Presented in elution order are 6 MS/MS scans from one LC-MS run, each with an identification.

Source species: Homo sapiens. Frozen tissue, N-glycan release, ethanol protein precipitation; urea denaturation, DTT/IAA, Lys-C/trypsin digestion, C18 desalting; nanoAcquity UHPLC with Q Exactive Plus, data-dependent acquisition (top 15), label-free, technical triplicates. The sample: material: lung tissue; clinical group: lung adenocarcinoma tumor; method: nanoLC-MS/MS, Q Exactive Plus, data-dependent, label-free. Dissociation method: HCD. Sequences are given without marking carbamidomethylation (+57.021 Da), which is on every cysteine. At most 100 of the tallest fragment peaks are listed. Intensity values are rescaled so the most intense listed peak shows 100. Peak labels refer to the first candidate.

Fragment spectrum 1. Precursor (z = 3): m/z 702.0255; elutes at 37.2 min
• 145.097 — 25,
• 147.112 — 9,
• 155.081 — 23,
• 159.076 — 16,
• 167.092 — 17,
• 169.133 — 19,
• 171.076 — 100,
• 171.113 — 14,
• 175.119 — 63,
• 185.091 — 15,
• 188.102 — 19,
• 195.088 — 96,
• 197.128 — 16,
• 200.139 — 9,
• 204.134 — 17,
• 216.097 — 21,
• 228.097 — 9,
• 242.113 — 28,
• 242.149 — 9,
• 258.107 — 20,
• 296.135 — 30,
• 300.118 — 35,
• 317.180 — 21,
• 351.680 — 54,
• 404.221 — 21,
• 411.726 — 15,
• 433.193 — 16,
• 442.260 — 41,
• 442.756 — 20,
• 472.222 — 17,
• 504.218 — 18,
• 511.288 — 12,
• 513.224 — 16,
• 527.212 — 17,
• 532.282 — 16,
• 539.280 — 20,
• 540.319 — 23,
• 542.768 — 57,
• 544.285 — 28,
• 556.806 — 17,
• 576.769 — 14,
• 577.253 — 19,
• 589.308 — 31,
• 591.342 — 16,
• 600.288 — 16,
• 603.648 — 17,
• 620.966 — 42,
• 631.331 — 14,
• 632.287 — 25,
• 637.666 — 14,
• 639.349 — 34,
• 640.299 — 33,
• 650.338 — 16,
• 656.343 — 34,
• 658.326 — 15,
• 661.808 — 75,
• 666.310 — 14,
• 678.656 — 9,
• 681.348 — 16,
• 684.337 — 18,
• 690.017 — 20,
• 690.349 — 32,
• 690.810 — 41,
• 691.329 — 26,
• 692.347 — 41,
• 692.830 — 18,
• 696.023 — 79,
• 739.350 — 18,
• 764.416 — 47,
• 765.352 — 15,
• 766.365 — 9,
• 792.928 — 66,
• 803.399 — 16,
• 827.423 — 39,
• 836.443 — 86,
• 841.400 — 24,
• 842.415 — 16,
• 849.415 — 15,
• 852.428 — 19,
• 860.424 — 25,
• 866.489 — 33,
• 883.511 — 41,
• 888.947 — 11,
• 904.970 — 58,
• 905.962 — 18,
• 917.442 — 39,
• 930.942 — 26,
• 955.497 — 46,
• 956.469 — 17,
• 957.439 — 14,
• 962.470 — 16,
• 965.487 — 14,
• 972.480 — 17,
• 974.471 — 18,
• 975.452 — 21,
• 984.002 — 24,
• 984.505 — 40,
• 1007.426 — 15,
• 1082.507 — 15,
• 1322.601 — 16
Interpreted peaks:
175.119,y1
883.511,y8
442.260,y8^2
540.319,y10^2
764.416,y14^2
792.928,y15^2
836.443,y16^2
904.970,y17^2
603.648,y17^3
955.497,y18^2
984.002,y19^2
656.343,y19^3
195.088,b2
296.135,b3
433.193,b4
577.253,b6
513.224,b10^2
860.424,b17^2
965.487,b19^2
866.489,y8-NH3
1007.426,b10-H2O
504.218,b10-H2O^2
956.469,b19-H2O^2
167.092,a2
696.023,precursor-H2O^3
242.113,int. SGP
539.280,int. PVPGST
984.505,y19^2 13C
ID: HGTHSGPSYTPVPGSTRPIR
Confidence in the match: high, 99%
Other possibilities: nothing close
Precursor error: -3.0 ppm

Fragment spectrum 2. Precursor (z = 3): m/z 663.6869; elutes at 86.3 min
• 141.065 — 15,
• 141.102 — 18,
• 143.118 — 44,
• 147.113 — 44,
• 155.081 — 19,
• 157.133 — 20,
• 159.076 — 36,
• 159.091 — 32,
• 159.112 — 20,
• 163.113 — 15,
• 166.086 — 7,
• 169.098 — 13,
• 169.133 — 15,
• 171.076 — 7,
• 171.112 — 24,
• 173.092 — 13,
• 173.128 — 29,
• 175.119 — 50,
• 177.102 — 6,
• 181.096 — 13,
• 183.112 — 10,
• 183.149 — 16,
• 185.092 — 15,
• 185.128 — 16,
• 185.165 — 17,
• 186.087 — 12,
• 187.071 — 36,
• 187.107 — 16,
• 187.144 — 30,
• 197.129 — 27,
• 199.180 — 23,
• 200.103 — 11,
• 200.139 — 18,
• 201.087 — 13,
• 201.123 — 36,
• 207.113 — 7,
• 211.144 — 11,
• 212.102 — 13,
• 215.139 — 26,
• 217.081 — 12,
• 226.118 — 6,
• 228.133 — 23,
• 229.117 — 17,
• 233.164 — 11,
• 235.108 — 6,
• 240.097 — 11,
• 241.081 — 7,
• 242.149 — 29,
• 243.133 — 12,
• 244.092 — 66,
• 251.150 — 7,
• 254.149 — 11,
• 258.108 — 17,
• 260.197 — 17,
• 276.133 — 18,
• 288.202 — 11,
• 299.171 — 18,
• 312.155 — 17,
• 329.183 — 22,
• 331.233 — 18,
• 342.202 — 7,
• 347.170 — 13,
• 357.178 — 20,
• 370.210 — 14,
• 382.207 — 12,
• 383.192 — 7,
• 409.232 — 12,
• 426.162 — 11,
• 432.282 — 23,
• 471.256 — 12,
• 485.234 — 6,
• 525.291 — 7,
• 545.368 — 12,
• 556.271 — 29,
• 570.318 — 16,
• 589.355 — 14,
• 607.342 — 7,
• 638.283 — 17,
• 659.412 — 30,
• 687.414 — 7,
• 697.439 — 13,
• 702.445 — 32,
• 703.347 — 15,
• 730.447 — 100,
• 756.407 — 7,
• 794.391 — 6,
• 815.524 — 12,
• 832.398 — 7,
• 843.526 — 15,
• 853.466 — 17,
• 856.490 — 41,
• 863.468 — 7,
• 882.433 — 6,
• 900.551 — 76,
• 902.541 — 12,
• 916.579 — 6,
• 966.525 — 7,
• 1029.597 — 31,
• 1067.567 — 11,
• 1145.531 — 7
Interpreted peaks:
147.113,y1
260.197,y2
331.233,y3
432.282,y4
545.368,y5
659.412,y6
730.447,y7
843.526,y8
900.551,y9
1029.597,y10
187.071,b2
244.092,b3
357.178,b4
485.234,b5
556.271,b6
703.347,b7
1145.531,b11
570.318,y11-H2O^2
159.076,a2
329.183,a4
242.149,int. AGL
299.171,int. GLQ
347.170,int. QAF
370.210,int. AGLQ
ID: DAGLQAFQQEGIANITALK isolated at M+1
Confidence in the match: fairly high, 90%
Other possibilities: nothing close

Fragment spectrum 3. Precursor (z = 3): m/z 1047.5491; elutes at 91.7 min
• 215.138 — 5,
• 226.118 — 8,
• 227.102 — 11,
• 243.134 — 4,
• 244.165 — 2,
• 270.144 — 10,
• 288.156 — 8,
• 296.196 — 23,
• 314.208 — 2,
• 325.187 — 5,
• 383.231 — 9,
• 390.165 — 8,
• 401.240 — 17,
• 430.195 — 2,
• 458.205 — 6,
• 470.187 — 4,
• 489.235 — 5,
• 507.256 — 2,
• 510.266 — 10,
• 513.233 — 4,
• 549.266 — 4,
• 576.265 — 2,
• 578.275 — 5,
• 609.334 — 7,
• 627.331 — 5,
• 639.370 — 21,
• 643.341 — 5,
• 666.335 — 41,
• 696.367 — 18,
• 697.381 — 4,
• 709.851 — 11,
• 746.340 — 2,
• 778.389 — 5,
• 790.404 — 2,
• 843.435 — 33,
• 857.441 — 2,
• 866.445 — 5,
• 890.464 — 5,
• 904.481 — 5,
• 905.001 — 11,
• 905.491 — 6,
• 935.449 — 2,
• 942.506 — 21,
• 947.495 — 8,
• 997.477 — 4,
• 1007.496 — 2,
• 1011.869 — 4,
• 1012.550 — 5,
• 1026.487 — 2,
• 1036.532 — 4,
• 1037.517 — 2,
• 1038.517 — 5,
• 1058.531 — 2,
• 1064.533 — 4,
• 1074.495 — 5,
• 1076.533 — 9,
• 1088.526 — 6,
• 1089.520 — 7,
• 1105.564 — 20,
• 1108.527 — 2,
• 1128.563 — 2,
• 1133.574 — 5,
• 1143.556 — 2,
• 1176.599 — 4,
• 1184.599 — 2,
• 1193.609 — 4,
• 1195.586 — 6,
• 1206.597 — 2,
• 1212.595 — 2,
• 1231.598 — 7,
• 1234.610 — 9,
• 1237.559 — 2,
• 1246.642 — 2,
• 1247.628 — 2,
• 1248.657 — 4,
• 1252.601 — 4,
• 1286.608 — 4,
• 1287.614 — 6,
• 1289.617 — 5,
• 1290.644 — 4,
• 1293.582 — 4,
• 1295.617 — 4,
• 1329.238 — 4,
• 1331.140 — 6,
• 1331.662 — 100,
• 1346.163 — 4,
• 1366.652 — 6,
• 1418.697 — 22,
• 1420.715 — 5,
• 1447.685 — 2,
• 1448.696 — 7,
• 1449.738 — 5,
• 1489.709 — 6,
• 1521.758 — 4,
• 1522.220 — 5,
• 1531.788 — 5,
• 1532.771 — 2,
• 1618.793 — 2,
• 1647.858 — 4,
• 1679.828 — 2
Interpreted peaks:
510.266,y4
609.334,y5
696.367,y6
843.435,y7
942.506,y8
1105.564,y9
1234.610,y10
1331.662,y11
666.335,y11^2
1418.697,y12
709.851,y12^2
1531.788,y13
1618.793,y14
866.445,y15^2
905.491,b16^2
1088.526,y9-NH3
857.441,y15-H2O^2
215.138,int. EL-CO
227.102,int. PE
243.134,int. EL
270.144,int. SLS-H2O
288.156,int. SLS
296.196,int. ISL-H2O
314.208,int. ISL
390.165,int. PEY
401.240,int. ISLS
489.235,int. PEYV
1089.520,y9-NH3 13C
ID: (+42.01)-IARNADQEELVKISLSPEYVFSVSTFR
Confidence in the match: fairly high, 90%
Other possibilities: nothing close
Precursor error: +2.1 ppm

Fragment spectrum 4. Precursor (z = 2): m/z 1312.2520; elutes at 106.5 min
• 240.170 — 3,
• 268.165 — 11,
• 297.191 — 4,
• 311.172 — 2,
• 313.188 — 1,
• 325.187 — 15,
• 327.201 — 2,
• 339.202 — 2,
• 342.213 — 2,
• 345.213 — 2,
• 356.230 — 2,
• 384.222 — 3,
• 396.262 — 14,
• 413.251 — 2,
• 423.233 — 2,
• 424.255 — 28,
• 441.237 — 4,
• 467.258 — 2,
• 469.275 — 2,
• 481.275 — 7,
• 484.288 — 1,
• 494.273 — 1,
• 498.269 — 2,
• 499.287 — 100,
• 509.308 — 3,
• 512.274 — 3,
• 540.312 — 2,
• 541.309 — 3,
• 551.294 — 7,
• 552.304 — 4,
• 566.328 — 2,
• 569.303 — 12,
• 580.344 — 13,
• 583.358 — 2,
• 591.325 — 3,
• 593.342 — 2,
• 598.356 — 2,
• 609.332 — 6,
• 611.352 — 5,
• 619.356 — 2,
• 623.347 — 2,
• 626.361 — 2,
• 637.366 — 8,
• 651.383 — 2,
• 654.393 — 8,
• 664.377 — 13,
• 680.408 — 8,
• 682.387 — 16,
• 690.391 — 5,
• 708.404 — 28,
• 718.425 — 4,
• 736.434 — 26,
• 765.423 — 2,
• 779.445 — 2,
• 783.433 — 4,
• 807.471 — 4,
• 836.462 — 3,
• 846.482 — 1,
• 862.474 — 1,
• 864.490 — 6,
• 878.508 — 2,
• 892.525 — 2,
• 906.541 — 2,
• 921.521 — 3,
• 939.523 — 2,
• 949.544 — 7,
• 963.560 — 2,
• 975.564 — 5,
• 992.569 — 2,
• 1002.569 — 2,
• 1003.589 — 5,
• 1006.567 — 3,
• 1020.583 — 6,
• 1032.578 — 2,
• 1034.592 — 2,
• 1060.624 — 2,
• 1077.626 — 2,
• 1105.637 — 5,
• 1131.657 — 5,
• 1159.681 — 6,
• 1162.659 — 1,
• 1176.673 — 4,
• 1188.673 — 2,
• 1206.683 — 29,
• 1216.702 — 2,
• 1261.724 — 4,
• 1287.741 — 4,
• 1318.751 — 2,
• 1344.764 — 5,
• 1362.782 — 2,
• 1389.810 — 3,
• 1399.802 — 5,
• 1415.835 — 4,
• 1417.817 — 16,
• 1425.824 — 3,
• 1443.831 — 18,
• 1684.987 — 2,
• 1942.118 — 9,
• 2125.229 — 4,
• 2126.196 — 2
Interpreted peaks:
345.213,y4
499.287,y6
598.356,y7
783.433,y10
939.523,y12
1206.683,y15
1362.782,y17
1942.118,y24
384.222,b5
569.303,b8
682.387,b9
779.445,b10
836.462,b11
949.544,b12
1006.567,b13
1105.637,b14
1162.659,b15
1261.724,b16
1318.751,b17
1417.817,b18
1684.987,b21
2125.229,b27
327.201,y4-H2O
423.233,b6-H2O
494.273,b7-H2O
551.294,b8-H2O
664.377,b9-H2O
1399.802,b18-H2O
356.230,a5
541.309,a8
654.393,a9
268.165,int. GIP
311.172,int. GVPG
313.188,int. AAGL
325.187,int. GIPG
339.202,int. AGIP
424.255,int. PGLGV
481.275,int. PGLGVG
ID: AAAGLGAGIPGLGVGVGVPGLGVGAGVPGLGVG
Confidence in the match: high, 99%
Other possibilities: nothing close
Precursor error: +1.4 ppm

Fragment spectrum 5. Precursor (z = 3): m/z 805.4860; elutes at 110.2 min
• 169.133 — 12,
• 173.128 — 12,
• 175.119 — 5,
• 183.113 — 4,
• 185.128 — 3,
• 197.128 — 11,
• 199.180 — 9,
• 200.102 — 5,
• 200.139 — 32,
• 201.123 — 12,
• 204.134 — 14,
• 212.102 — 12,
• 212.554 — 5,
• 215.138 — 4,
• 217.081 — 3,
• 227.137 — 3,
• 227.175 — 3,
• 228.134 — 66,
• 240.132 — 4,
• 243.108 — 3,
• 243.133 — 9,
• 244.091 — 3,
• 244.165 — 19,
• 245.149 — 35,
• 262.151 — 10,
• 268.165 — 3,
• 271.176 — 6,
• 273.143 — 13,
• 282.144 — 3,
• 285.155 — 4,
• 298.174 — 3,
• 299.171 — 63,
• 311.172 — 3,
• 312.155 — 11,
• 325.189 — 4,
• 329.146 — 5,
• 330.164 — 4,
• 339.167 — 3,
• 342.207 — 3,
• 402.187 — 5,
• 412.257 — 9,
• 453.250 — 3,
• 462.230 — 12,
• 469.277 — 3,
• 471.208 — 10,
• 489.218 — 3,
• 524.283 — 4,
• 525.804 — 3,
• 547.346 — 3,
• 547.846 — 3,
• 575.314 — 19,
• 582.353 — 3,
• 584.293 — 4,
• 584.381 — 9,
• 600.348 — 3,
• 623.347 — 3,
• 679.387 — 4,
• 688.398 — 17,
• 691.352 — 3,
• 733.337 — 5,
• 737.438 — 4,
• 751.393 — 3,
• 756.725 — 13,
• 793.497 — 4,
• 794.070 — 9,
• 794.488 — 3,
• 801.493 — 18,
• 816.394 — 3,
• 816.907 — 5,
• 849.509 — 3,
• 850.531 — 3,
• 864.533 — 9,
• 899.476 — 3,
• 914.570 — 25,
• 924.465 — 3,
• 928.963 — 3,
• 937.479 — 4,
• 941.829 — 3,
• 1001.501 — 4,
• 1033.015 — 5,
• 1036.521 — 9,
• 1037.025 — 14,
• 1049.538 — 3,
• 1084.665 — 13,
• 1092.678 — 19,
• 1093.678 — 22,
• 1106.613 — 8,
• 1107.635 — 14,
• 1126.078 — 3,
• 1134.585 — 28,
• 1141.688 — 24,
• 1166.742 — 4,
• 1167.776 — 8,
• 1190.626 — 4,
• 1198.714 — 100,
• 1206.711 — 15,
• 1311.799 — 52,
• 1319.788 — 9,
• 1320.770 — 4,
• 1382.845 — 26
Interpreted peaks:
175.119,y1
262.151,y2
462.230,y4
575.314,y5
688.398,y6
801.493,y7
914.570,y8
1084.665,y10
1141.688,y11
1198.714,y12
1311.799,y13
1382.845,y14
325.189,b5^2
600.348,b10-NH3^2
228.134,int. LGG
285.155,int. LGGG
299.171,int. NLA
412.257,int. NLAL
ID: LKFLM(+15.99)RNLALGGGLLLLLAESR
Confidence in the match: high, 99%
Other possibilities: nothing close
Precursor error: +4.9 ppm

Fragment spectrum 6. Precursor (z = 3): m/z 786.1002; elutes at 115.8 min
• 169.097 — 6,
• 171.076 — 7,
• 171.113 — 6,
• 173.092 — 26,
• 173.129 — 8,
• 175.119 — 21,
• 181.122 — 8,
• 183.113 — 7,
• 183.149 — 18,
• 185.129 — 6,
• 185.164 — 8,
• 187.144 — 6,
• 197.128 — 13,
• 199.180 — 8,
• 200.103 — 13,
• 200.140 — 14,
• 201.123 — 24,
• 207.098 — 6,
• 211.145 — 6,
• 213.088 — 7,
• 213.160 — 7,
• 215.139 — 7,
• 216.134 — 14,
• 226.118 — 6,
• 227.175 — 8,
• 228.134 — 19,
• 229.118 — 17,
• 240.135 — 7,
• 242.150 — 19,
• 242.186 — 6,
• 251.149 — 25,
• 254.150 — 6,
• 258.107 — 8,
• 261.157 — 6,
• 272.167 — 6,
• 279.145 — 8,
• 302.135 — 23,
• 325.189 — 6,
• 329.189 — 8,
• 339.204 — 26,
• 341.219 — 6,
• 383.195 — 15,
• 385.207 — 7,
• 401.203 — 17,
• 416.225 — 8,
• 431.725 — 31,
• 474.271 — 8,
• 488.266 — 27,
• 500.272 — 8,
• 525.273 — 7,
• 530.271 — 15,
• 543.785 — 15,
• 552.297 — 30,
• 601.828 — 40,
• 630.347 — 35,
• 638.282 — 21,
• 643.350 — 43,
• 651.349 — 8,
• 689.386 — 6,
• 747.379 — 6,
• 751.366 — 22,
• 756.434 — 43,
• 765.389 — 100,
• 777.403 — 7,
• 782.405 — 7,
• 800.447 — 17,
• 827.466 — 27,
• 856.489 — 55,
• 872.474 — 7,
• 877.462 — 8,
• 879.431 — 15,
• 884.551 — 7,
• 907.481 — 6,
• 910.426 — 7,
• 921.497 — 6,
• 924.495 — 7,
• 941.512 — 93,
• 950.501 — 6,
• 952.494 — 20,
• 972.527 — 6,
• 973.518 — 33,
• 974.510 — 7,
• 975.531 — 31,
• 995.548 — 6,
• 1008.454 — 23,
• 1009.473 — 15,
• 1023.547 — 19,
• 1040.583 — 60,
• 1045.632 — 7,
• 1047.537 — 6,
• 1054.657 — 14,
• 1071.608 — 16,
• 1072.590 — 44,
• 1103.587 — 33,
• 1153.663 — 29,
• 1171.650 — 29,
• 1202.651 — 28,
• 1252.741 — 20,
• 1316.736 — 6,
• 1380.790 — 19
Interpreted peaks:
175.119,y1
272.167,y2
329.189,y3
416.225,y4
530.271,y5
643.350,y6
756.434,y7
827.466,y8
941.512,y9
1040.583,y10
1153.663,y11
1252.741,y12
1380.790,y13
251.149,b2
651.349,b6
765.389,b7
383.195,b7^2
431.725,b8^2
975.531,b9
488.266,b9^2
1103.587,b10
552.297,b10^2
1202.651,b11
601.828,b11^2
800.447,b15^2
200.103,y4-NH3^2
924.495,y9-NH3
1023.547,y10-NH3
747.379,b7-H2O
543.785,b10-NH3^2
183.149,int. PL-CO
185.129,int. AI
185.164,int. VL-CO
187.144,int. LT-CO
197.128,int. LT-H2O
199.180,int. LL-CO
200.140,int. QV-CO
211.145,int. PL
213.160,int. VL
215.139,int. LT
227.175,int. LL
228.134,int. QV
242.150,int. LQ
325.189,int. NPL
339.204,int. PLQ
341.219,int. LQV
401.203,int. LTGE
ID: HLLTGENPLQVLVNAIINSGPR isolated at M+1
Confidence in the match: fairly high, 90%
Other possibilities: nothing close